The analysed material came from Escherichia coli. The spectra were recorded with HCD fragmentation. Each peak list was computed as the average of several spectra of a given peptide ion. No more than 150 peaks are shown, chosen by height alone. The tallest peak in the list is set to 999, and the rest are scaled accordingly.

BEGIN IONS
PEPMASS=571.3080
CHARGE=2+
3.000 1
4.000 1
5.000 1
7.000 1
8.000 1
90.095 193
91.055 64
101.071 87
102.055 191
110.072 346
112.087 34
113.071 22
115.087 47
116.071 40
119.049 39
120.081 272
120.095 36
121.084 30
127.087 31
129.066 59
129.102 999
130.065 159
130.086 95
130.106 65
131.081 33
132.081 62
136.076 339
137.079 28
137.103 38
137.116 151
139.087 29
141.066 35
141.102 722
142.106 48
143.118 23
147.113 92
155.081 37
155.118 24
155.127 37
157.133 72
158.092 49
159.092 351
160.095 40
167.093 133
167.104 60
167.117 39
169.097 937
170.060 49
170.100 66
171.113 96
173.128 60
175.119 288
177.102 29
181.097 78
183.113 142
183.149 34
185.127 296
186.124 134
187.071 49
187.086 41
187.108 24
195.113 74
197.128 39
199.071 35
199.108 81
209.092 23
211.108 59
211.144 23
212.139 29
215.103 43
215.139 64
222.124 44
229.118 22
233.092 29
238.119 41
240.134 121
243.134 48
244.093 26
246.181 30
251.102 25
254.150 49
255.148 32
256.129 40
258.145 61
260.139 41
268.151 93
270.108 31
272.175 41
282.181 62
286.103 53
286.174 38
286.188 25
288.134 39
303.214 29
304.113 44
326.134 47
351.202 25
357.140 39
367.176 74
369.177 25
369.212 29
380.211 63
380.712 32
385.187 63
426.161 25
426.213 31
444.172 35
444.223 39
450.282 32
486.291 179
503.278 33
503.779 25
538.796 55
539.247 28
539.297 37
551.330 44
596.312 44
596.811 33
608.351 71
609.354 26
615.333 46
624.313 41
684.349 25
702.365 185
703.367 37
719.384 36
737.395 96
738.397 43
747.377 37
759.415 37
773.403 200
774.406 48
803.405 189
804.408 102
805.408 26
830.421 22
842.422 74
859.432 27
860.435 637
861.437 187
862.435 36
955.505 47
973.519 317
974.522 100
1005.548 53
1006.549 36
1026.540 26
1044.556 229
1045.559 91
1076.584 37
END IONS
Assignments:
  185.127 y1
  286.174 y2
  486.291 y4
  615.333 y5
  702.365 y6
  773.403 y7
  860.435 y8
  973.519 y9
  1044.556 y10
  169.097 b2
  282.181 b3
  369.212 b4
  167.117 y1-H2O
  684.349 y6-H2O
  842.422 y8-H2O
  955.505 y9-H2O
  1026.540 y10-H2O
  351.202 b4-H2O
  141.102 a2
  286.103 internal-SES-H2O
  304.113 internal-SES
  102.055 imm. E
  142.106 a2 isotope
  170.100 b2 isotope
  703.367 y6 isotope
  774.406 y7 isotope
  861.437 y8 isotope
  862.435 y8 2nd isotope
  974.522 y9 isotope
  1045.559 y10 isotope
Putative IDs:
1. PAISASESITR[Label:13C(6)15N(4)] [firm, 99%]
Formula: C41[13C]6H82N10[15N]4O18 | Share of listed intensity explained: 38% | Backbone bonds with an ion: 9 of 10 | Protein's organism: Escherichia coli | Residues whose order the peaks leave open: S8-I9